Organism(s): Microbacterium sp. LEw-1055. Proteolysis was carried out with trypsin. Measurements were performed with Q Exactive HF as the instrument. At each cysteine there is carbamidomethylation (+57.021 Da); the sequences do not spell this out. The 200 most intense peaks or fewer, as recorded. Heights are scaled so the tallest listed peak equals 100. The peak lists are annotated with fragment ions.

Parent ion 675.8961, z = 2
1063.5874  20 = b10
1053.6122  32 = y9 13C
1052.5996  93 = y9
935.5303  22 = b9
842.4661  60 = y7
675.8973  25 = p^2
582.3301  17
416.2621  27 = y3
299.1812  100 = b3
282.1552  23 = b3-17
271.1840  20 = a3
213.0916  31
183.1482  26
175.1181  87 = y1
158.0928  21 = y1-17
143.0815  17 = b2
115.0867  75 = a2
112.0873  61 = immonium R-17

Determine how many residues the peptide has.
Peptide length = 12 residues.

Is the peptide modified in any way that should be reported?
None to report.

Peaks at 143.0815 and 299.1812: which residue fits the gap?
The distance between the peaks is 156.0997, which fits the residue mass of arginine (R), 156.1011.

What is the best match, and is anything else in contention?
AARPLPTVEQIR
Match confidence: almost certain

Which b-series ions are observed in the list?
b2, b3, b9 and b10.

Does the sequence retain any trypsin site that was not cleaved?
Missed cleavages: none.

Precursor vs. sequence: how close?
Error in ppm: -0.2 (calculated m/z 675.8962).

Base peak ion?
At m/z 299.1812 the ion is b3, which denotes the first 3 residues (AAR), charge 1+.